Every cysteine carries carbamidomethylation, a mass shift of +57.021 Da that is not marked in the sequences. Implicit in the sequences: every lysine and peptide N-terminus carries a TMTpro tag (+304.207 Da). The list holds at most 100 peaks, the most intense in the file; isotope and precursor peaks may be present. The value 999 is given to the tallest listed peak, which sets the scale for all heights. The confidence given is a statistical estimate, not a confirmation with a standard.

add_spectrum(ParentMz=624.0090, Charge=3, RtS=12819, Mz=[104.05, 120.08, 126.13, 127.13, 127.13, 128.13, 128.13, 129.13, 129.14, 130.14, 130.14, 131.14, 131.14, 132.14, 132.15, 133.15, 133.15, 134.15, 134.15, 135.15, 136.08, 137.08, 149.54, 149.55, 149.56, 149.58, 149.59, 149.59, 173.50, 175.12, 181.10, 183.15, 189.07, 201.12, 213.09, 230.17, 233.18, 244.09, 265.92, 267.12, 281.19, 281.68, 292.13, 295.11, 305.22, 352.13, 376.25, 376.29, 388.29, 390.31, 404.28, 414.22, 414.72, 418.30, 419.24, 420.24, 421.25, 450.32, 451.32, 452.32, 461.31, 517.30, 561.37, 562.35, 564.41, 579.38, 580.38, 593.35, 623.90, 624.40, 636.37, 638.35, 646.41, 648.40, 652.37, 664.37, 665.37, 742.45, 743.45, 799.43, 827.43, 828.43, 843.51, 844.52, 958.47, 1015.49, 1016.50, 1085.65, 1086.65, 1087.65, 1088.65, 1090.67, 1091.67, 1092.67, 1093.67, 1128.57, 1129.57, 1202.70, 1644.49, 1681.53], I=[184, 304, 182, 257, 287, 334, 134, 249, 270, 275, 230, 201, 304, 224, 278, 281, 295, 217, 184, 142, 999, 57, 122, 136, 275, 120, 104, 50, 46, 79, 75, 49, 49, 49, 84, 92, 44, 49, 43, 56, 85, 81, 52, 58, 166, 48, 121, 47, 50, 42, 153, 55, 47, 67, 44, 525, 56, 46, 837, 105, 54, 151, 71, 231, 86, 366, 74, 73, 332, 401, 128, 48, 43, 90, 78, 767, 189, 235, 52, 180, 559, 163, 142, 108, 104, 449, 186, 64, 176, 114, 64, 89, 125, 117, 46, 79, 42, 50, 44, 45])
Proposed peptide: DPFYMGLYQK [99%]
Modifications: only the fixed ones | Share of listed intensity explained: 72% | Cleavages seen: 9 of 9 | Protein: NAD-dependent malic enzyme, mitochondrial (Me2, Q99KE1) | Organism: Mus musculus | Observed mass: 1869.005 Da | Residues whose order the peaks leave open: none
Peak identities: immonium Y (136.08) | y1 (451.32) | b3 (664.37) | b4 (827.43) | b1 (420.24) | b6 (1015.49) | y2 (579.38) | reporter (128.13) | immonium F (120.08) | reporter (131.14) | reporter (133.15) | reporter (127.13) | reporter (133.15) | reporter (132.15) | reporter (130.14) | reporter (129.14) | reporter (127.13) | reporter (129.13) | y3 (742.45) | y2-17 (562.35) | reporter (130.14) | reporter (132.14) | reporter (134.15) | reporter (131.14) | b3 isotope (665.37) | b6 isotope (1016.50) | immonium M (104.05) | reporter (134.15) | reporter (126.13) | a4 (799.43) | intact tag (305.22) | b4 isotope (828.43) | b2 (517.30) | reporter (135.15) | reporter (128.13) | a3 (636.37) | y1 isotope (452.32) | b5 (958.47) | y2-17^2 (281.68) | b7 (1128.57) | y2-18 (561.37) | int YM (295.11) | immonium Y isotope (137.08) | int YM-28 (267.12) | b1 isotope (421.25) | int YQ (292.13) | y3 isotope (743.45) | int MG (189.07) | int YMG (352.13) | b7 isotope (1129.57)

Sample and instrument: Organism: Mus musculus. Proteins were digested with trypsin. Mass spectrometer Orbitrap Fusion, fragmentation HCD.